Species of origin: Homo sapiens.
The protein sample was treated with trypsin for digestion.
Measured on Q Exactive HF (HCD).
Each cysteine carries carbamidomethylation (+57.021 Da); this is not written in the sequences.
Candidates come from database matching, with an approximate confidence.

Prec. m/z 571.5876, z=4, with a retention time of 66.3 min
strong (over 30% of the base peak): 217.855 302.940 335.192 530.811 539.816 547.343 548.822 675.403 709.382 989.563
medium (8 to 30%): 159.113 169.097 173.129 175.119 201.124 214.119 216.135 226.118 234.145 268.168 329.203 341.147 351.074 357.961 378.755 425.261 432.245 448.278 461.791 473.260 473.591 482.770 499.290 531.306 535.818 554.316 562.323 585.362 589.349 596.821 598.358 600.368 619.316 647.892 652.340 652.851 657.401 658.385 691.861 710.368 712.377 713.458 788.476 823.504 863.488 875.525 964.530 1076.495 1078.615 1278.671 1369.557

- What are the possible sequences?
  KVAKVEPAVSSVVNSIQVLTSK (prob. 99%)

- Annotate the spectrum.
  {"int PA": 169.097, "int SI-CO": 173.129, "int SI": 201.124, "int VN": 214.119, "y2-H2O": 216.135, "y2": 234.145, "int PAV": 268.168, "y6-H2O 2+": 329.203, "y3": 335.192, "y4": 448.278, "b9 2+": 461.791, "b15 3+": 499.290, "y10-H2O 2+": 535.818, "b11-H2O 2+": 539.816, "y5": 547.343, "b11 2+": 548.822, "b12-H2O 2+": 589.349, "b12 2+": 598.358, "b13 2+": 647.892, "y6-H2O": 657.401, "y6-NH3": 658.385, "y6": 675.403, "b8": 823.504, "y8": 875.525, "y9": 989.563, "b11-H2O": 1078.615}

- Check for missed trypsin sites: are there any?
  Total missed: 2 (after K1 and K4).